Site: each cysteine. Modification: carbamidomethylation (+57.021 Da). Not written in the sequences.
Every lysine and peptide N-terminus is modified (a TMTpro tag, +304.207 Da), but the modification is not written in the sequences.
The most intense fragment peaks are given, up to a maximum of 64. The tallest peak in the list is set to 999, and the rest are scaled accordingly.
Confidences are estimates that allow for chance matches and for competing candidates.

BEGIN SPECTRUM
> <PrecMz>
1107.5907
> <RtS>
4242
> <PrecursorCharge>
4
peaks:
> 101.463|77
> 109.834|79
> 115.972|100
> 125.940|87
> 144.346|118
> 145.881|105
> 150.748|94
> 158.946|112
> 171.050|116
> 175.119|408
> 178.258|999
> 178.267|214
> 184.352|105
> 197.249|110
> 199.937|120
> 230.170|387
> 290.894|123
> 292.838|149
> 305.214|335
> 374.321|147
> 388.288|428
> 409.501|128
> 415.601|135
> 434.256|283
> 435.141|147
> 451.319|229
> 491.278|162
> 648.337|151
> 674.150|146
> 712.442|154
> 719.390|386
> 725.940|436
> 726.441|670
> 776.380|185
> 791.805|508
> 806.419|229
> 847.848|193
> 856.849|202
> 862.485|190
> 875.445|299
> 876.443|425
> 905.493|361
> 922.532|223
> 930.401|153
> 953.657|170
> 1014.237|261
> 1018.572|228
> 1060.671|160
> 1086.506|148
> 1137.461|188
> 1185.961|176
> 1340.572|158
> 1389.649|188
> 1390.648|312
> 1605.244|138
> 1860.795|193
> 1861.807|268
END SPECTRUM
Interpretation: EGLN(deam)SVIKPTQYKPVPDEEPNSTDVEETLER (90%)
Mods: deamidation on N4
Elemental formula: C175[13C]21H315N41[15N]6O67
Calculated mass: 4426.3213 Da
Backbone bonds with an ion: 12 of 30
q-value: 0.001
Protein match: Tropomodulin-1 (Tmod1, P49813)
Position in protein: 159-189
Protein's organism: Mus musculus
Precursor neutral mass: 4426.334 Da
Order not shown by the fragments: L3-N4, P9-V15, P16-E19, P20-D24, E26-E30
Annotated peaks:
175.12	y1
305.21	whole tag
434.26	b1
491.28	b2
719.39	b4
725.94	b8^2
726.44	b8^2+i
776.38	y6
806.42	b5
856.85	b15^3
875.45	y7
905.49	b6
922.53	int(PTQYK)
930.40	y16^2
1018.57	b7
1389.65	y12
1390.65	y12+i

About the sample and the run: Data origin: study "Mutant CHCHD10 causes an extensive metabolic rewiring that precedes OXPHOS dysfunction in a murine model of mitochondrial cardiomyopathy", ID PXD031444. Species of origin: Mus musculus. Sample conditions: material: heart. The proteins were cleaved with trypsin. The instrument was Orbitrap Fusion Lumos, and the fragmentation method was HCD.